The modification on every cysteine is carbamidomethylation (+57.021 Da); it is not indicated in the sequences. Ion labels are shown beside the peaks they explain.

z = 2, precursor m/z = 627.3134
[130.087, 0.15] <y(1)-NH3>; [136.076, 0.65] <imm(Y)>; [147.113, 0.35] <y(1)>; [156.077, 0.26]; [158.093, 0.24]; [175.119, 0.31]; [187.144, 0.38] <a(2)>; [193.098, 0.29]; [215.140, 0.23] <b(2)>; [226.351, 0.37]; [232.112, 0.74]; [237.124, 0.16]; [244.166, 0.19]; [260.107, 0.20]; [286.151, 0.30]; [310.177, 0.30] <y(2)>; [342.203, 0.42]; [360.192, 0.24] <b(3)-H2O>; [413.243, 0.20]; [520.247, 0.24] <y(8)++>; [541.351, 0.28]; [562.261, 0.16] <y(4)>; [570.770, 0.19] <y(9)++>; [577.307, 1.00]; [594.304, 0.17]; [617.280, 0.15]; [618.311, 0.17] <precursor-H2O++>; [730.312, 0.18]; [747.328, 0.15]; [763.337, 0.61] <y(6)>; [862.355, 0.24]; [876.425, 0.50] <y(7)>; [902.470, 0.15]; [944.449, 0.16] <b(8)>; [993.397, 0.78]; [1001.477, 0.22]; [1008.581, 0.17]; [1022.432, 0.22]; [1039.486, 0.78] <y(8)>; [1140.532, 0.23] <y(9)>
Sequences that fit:
1) LTYLSNHDYK, probability 99%
Mods: none; Formula: C57H84N14O18; Intensity explained: 42%; Backbone bonds with an ion: 7 of 9; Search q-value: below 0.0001; Precursor neutral mass: 1252.612 Da; Residues the ladder does not order: S5-N6, H7-D8

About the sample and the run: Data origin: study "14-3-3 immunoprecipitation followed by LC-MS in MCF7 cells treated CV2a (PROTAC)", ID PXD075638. The sample was obtained from Homo sapiens. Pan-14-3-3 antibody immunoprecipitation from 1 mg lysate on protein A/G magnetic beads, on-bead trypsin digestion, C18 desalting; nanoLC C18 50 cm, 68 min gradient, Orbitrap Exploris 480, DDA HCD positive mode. Sample details: strain: MCF7; material: cells; extract: pan-14-3-3 immunoprecipitation. The digesting enzyme was trypsin. Acquisition details: instrument Orbitrap Exploris 480, fragmentation HCD.